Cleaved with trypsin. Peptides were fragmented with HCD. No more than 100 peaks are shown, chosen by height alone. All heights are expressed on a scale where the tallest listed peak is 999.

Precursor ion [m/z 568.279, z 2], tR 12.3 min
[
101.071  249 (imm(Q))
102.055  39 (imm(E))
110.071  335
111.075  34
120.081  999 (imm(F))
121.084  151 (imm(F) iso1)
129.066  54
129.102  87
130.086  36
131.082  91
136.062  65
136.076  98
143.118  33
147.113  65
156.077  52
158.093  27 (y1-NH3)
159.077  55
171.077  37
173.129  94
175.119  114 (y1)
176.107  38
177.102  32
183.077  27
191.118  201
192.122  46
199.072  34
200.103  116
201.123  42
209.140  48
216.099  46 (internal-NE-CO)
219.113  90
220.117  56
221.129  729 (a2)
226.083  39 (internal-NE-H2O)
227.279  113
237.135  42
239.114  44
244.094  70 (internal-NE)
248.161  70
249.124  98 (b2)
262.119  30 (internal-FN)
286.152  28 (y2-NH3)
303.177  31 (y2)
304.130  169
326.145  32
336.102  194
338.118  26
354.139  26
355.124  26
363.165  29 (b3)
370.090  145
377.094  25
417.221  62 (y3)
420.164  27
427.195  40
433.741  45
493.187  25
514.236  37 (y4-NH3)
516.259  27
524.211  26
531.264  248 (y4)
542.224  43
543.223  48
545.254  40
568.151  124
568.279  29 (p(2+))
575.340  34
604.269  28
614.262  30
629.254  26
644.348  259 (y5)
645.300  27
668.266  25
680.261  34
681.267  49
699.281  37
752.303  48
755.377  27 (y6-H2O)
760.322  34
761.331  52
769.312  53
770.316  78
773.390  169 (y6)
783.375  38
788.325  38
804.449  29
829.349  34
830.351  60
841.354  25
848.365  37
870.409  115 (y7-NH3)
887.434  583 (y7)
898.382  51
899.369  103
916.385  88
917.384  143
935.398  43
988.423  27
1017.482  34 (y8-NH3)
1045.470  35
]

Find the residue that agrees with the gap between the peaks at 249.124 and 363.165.
That is a gap of 114.041, so it matches asparagine (N) (residue mass 114.043).

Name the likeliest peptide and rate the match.
TFNEINNQR
Match confidence: 99%

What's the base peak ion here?
It is imm(F) at m/z 120.081: the immonium ion of phenylalanine.

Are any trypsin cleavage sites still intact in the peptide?
It has none.

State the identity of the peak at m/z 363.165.
At m/z 363.165: b3, corresponding to the first 3 residues (TFN), charge 1+.